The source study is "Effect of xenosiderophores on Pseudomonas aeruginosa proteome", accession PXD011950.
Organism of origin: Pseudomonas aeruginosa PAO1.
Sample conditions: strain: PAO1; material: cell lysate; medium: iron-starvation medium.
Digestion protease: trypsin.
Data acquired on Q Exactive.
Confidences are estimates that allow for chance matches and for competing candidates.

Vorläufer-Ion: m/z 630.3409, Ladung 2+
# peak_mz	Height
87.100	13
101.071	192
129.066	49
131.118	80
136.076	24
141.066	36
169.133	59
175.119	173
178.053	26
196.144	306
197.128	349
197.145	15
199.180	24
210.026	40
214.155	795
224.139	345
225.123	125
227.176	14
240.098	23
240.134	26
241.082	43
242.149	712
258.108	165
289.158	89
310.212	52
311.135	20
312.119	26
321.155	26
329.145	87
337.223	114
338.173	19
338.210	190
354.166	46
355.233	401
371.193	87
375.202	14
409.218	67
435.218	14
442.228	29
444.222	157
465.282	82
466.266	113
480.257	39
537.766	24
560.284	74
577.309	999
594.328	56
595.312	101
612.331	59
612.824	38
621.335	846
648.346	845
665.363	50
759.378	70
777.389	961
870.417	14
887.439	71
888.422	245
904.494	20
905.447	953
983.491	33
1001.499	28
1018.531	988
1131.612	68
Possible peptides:
  QLLQEAPAAYR (99%)
PTMs: none | Molecular formula: C56H90N16O17 | Backbone bonds with an ion: 9 of 10 | Species: Pseudomonas aeruginosa | Precursor neutral mass: 1258.667 Da | Order not fixed by the main ion series: A9-Y10
Peaks accounted for: 175.12: y1; 409.22: y3; 480.26: y4; 577.31: y5; 289.16: y5(2+); 648.35: y6; 777.39: y7; 905.45: y8; 1018.53: y9; 1131.61: y10; 242.15: b2; 355.23: b3; 612.33: b5; 321.16: y2-NH3; 560.28: y5-NH3; 759.38: y7-H2O; 887.44: y8-H2O; 888.42: y8-NH3; 444.22: y8-H2O(2+); 1001.50: y9-NH3; 224.14: b2-H2O; 225.12: b2-NH3; 337.22: b3-H2O; 338.21: b3-NH3; 465.28: b4-H2O; 466.27: b4-NH3; 594.33: b5-H2O; 595.31: b5-NH3; 665.36: b6-H2O; 904.49: b9-H2O; 101.07: a1; 214.16: a2; 621.34: p-H2O(2+); 199.18: internal-LL-CO; 227.18: internal-LL; 240.10: internal-QE-H2O; 240.13: internal-APA; 258.11: internal-QE; 311.14: internal-QEA-H2O; 329.15: internal-QEA; 371.19: internal-LQE; 442.23: internal-LQEA; 136.08: imm. Y